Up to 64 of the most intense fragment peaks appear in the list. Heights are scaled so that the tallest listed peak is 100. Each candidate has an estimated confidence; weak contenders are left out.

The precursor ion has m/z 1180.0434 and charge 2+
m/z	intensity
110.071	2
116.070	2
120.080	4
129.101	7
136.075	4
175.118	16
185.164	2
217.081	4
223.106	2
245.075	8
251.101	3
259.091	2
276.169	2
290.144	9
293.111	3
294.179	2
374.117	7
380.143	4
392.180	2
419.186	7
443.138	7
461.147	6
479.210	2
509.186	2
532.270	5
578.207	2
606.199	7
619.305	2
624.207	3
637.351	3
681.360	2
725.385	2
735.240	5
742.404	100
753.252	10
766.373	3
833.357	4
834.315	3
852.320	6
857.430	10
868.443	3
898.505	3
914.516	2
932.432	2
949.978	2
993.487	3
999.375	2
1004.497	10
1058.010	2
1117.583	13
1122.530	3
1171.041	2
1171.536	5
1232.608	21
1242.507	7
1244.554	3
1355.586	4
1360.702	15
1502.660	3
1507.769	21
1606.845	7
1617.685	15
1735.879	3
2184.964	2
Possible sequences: {"DEESYEVFKDLFDPIIEDR": 0.99}
PTMs: none; Calculated monoisotopic mass: 2358.0903 Da; Error: -7.7 ppm; Explained intensity: 90%; Taxon: Homo sapiens; Neutral mass: 2358.072 Da
Identified fragments: y1+ (175.118), y2+ (290.144), y3+ (419.186), y4+ (532.270), y6+ (742.404), y7+ (857.430), y8+ (1004.497), y9+ (1117.583), y10+ (1232.608), y11+ (1360.702), y12+ (1507.769), y13+ (1606.845), y14+ (1735.879), y14++ (868.443), y15++ (949.978), y16++ (993.487), y17++ (1058.010), y18++ (1122.530), b2+ (245.075), b3+ (374.117), b4+ (461.147), b5+ (624.207), b6+ (753.252), b7+ (852.320), b10+ (1242.507), b11+ (1355.586), b12+ (1502.660), b13+ (1617.685), b18+ (2184.964), y6-NH3+ (725.385), b4-H2O+ (443.138), b5-H2O+ (606.199), b6-H2O+ (735.240), b7-H2O+ (834.315), a2+ (217.081), prec-H2O++ (1171.041), prec-NH3++ (1171.536), SY-CO internal (223.106), SY internal (251.101), EE internal (259.091), FK internal (276.169), YE internal (293.111), ESY internal (380.143), YEV internal (392.180), SYEV internal (479.210), EESY internal (509.186), Imm-F (120.080), Imm-Y (136.075)

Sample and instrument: Sample from Homo sapiens. Ions fragmented via HCD.